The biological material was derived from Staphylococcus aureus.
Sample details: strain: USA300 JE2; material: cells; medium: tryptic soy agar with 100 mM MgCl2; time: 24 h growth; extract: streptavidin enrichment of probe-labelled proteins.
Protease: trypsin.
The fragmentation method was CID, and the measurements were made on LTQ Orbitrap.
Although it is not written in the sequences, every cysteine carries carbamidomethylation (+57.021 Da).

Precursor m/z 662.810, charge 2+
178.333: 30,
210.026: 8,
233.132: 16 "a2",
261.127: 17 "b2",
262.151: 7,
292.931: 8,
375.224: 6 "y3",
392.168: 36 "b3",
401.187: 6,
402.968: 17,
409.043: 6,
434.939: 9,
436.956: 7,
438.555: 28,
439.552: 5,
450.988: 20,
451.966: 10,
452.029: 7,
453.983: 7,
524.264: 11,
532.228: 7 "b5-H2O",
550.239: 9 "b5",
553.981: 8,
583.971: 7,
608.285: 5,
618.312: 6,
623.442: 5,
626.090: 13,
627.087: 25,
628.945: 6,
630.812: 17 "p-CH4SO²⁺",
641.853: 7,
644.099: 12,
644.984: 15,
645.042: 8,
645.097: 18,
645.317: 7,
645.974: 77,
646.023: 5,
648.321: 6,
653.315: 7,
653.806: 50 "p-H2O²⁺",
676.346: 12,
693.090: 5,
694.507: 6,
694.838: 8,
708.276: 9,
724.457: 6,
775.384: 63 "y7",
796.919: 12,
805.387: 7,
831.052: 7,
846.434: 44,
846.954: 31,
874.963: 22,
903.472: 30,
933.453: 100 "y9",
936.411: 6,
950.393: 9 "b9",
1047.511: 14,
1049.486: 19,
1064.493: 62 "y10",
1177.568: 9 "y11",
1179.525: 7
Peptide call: M(+15.99)LMSAGDDIVEK (near certain, 99%)
PTMs: oxidation on M1
Matched intensity: 37%
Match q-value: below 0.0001
Observed mass: 1323.605 Da
Residues whose order the peaks leave open: S4-A5, G6-I9, V10-K12